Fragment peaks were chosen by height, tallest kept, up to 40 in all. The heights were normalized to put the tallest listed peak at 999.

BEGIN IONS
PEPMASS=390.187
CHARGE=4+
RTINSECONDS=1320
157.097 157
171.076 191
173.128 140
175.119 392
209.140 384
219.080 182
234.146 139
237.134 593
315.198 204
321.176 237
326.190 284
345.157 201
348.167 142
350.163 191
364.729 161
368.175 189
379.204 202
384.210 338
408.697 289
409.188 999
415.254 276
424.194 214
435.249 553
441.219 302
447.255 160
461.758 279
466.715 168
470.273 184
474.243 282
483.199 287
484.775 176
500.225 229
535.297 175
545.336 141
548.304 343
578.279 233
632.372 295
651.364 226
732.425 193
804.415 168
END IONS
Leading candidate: HVMDQLQQHHER (prob. 99%)
PTMs: none | Elemental formula: C64H100N24O20S | Bonds covered: 7 of 11 | Neutral mass: 1556.719 Da | Order not fixed by the main ion series: H1-V2, L6-Q8, H10-E11
Identified fragments: 409.188 (y(6)-NH3++); 237.134 (b(2)+); 175.119 (y(1)+); 209.140 (a(2)+); 441.219 (y(3)+); 408.697 (y(6)-H2O++); 483.199 (b(4)+); 474.243 (y(7)++); 578.279 (y(4)+); 424.194 (y(3)-NH3+); 345.157 (y(5)-NH3++); 350.163 (b(3)-H2O+); 368.175 (b(3)+)

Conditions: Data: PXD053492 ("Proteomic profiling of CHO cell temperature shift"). Taxonomy: Cricetulus griseus. Conditions of this sample: strain: CHO-K1 (monoclonal antibody producing); material: cells; medium: SFM-II; treatment: 37 °C (no shift). The digest was prepared with trypsin. Instrument: Orbitrap Eclipse, HCD.